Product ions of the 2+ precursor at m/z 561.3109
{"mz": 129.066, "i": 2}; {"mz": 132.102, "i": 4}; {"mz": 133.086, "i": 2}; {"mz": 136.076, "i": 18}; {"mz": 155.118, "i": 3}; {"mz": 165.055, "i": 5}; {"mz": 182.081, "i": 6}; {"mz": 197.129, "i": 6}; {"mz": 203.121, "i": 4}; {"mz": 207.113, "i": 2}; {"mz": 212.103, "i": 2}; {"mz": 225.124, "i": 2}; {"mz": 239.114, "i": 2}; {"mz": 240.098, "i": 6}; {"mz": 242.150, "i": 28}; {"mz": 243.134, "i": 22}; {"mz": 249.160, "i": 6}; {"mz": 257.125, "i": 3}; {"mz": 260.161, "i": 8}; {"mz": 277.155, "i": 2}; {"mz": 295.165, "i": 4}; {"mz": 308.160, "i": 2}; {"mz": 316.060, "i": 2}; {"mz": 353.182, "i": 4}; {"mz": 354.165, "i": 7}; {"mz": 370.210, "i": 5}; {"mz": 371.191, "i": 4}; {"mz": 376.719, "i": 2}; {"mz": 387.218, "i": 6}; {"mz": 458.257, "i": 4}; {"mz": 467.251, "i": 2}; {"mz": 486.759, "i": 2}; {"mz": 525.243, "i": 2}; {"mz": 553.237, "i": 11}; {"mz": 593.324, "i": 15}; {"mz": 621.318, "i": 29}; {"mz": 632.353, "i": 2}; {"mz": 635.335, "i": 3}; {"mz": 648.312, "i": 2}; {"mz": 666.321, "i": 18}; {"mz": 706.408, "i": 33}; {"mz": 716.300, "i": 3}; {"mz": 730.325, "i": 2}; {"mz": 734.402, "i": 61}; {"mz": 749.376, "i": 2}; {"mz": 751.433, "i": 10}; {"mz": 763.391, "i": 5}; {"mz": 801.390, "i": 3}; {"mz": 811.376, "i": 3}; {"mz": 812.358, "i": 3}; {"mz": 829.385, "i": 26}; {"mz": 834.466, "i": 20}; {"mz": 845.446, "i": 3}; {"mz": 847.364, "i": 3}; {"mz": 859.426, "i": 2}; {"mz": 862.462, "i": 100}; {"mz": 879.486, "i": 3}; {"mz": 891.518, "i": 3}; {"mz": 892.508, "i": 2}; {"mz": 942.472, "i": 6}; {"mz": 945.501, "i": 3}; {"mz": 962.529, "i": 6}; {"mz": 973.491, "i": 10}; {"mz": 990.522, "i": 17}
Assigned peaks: y1 132.102; immonium Y 136.076; a2 203.121; y2-H2O 242.150; y2-NH3 243.134; int. YL-CO 249.160; int. QQ 257.125; y2 260.161; int. YL 277.155; y3-H2O 370.210; y3-NH3 371.191; b3 387.218; b4 458.257; b8-H2O(2+) 486.759; a5 593.324; b5 621.318; a6 706.408; b6 734.402; a7 834.466; b7 862.462; a8 962.529; b8-NH3 973.491; b8 990.522
Suggested sequence: VMRAYLQQL, probability 99%
Modified residues: none | Precursor error: +0.8 ppm | Explained intensity: 69% | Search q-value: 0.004 | Source protein: Actin-related protein 2/3 complex subunit 3 (ARPC3, O15145) | Stretches of unproven order: V1-R3
Apparently also in the isolation window: SHDNVIYIY (2+), giving y1 182.081; y2 295.165; b5 553.237; b6 666.321; b7 829.385; b8 942.472

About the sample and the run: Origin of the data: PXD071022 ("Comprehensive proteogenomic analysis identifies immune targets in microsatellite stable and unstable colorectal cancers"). Organism of origin: Homo sapiens. Conditions of this sample: material: primary tumor tissue (colon); clinical group: colorectal adenocarcinoma; extract: HLA class I peptides (W6/32 immunoprecipitation). There was no protease digestion in this experiment. Instrument used: Orbitrap Ascend.